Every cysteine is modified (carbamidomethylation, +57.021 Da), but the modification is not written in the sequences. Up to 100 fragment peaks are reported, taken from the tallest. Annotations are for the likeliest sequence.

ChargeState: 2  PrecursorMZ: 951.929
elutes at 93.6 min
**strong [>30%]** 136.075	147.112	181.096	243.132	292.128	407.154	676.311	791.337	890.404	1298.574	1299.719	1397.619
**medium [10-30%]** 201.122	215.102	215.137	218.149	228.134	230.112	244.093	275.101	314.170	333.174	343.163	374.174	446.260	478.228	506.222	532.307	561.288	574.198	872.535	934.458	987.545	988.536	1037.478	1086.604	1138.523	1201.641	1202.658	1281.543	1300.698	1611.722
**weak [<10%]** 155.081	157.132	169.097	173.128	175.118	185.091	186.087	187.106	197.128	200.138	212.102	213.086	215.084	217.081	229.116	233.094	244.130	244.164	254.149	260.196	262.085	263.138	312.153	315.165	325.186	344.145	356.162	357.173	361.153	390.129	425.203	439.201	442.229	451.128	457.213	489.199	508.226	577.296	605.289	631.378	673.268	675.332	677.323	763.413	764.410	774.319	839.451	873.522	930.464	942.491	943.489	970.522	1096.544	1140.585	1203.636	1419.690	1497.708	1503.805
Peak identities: y1 +K at 147.112, y2 +A at 218.149, y3 +N(deam) at 333.174, y4 +L at 446.260, y5 +D at 561.288, y6 +D at 676.311, y7 +N(deam) at 791.337, y8 +V at 890.404, y9 +F at 1037.478, y10 +T at 1138.523, y12 +VC at 1397.619, y14 +DV at 1611.722, b2 +YQ at 292.128, b3 +D at 407.154, b4 +V at 506.222, b5 +V at 605.289, y2-H2O at 200.138, y2-NH3 at 201.122, y3-H2O at 315.165, y7-NH3 at 774.319, b2-NH3 at 275.101, b3-NH3 at 390.129, b4-NH3 at 489.199, a4 at 478.228, a5 at 577.296, internal DV-CO at 187.106, internal DV at 215.102, internal DL at 229.116, internal QD at 244.093, internal CT at 262.085, internal DVV at 314.170, internal DDL at 344.145, internal VCT at 361.153, internal QDVV at 442.229, imm. Y at 136.075
Putative peptide: YQDVVCTFVN(deam)DDLN(deam)AK, probability 0.99
Chemical formula: C82H123N19O31S
Theoretical neutral mass: 1901.8353 Da
Intensity explained: 55%
Cleavages seen: 14 of 15
Observed mass: 1901.843 Da
Order not fixed by the main ion series: Y1-Q2

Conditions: Protein cleavage by trypsin. Fragment spectra were generated by HCD and measured on Q Exactive Plus.